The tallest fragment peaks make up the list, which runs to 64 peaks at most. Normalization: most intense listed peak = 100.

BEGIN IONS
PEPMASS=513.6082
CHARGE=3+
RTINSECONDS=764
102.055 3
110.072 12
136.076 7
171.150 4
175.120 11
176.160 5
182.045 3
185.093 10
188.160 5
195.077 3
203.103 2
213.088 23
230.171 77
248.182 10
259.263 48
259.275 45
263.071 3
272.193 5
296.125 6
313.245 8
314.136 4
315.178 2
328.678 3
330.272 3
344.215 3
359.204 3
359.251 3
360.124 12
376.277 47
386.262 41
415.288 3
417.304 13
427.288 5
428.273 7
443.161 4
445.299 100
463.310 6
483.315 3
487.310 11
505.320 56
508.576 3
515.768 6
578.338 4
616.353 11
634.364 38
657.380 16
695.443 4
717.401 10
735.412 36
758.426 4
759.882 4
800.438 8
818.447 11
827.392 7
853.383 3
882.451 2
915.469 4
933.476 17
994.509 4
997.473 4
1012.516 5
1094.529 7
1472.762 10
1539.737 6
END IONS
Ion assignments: {"376.28": "y1", "505.32": "y2", "634.36": "y3", "735.41": "y4", "882.45": "y5", "997.47": "y6", "1094.53": "y7", "445.30": "b2", "657.38": "b4", "359.25": "y1-NH3", "487.31": "y2-H2O", "616.35": "y3-H2O", "717.40": "y4-H2O", "359.20": "y4-H2O^2", "818.45": "y5-CH4SO", "933.48": "y6-CH4SO", "427.29": "b2-H2O", "428.27": "b2-NH3", "417.30": "a2", "185.09": "internal PD-CO", "213.09": "internal PD", "263.07": "internal DM[+15.9949]", "360.12": "internal PDM[+15.9949]", "102.06": "imm(E)", "230.17": "intact tag"}
Possible identities:
1. SK[+229.1629]PDM[+15.9949]TEEK[+229.1629] | 0.99
Mods: a TMT 6/10/11-plex tag on K2, oxidation on M5 and a TMT 6/10/11-plex tag on K9 | Error: -2.3 ppm | Intensity explained: 62% | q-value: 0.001 | Protein: Putative NAD(P)H nitroreductase YfhC (yfhC, O31571) | Protein positions: 80-88 | Protein's organism: Bacillus subtilis | Measured neutral mass: 1537.803 Da | Residues the ladder does not order: S1-K2

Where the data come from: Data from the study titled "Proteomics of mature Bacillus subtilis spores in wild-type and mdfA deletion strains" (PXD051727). This one is from Bacillus subtilis PY79. Sample conditions: strain: PY79; material: mature spores; extract: high pH reversed-phase peptide fraction; fraction: 1. Digestion of the proteins employed trypsin. The measurements were made on Orbitrap Fusion.